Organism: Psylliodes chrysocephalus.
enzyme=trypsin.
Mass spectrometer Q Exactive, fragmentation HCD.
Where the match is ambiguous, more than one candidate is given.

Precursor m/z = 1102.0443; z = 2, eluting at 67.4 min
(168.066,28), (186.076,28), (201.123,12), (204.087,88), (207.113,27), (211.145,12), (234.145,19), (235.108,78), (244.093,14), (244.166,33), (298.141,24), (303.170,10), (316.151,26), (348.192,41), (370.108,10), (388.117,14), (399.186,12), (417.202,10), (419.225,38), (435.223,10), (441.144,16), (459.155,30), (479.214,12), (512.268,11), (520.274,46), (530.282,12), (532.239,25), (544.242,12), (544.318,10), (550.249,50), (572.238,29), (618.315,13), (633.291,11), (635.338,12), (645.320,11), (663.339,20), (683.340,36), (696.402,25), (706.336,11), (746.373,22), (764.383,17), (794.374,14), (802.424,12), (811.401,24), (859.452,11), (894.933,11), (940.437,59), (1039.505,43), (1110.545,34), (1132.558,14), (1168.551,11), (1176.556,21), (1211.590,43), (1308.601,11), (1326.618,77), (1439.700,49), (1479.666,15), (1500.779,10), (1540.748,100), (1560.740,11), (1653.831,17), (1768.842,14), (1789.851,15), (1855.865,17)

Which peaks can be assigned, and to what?
1540.75 (y14), 235.11 (b2), 1326.62 (y12), 940.44 (y8), 550.25 (b5), 1439.70 (y13), 520.27 (y5), 1211.59 (y11), 1039.51 (y9), 348.19 (b3), 419.23 (y4), 683.34 (y6), 1110.55 (y10), 207.11 (a2), 316.15 (int(LSD)), 532.24 (b5-18), 298.14 (int(LSD-18)), 811.40 (y7), 746.37 (b7-18), 663.34 (b6), 234.15 (y2), 764.38 (b7), 1653.83 (y15), 794.37 (y7-17), 201.12 (int(LS)), 635.34 (a6), 479.21 (int(YLSD)), 645.32 (b6-18), 859.45 (b8-18), 1308.60 (y12-18), 435.22 (b4)

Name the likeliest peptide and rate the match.
AYLSDITLDTAVEQYTGQSK
Estimated confidence: high

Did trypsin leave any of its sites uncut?
The peptide contains none.